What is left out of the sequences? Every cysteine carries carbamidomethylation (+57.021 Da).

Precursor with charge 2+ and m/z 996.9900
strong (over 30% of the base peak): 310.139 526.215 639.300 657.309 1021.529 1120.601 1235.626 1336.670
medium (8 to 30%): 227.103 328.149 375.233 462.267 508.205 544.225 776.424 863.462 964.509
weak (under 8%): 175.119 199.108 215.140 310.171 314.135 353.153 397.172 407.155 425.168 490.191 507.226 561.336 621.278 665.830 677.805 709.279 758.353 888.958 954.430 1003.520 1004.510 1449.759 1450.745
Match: (ac)-SSPETLTDVGTSSQVSSLR, very high, 99%
PTMs: acetylation on the N-terminus
Molecular formula: C81H137N23O35
Error: +0.4 ppm
From protein: Protein FAM221A (FAM221A, A4D161)
Residues: 241-259
Organism: Homo sapiens
Identified fragments:
y10 1021.529
y13 1336.670
b6-H2O 639.300
b5-H2O 526.215
internal PET-H2O 310.139
y12 1235.626
y11 1120.601
b6 657.309
y4 462.267
y9 964.509
internal PET 328.149
y8 863.462
y7 776.424
b5 544.225
internal PE 227.103
y3 375.233
y5 561.336
y14 1449.759
y10-H2O 1003.520
b7 758.353
y1 175.119
y10-NH3 1004.510
y17^2 888.958
b3 314.135
internal PE-CO 199.108
b4-H2O 425.168
b9-H2O 954.430
internal TL 215.140

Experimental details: Sample species: Homo sapiens. Precursor fragmentation: HCD.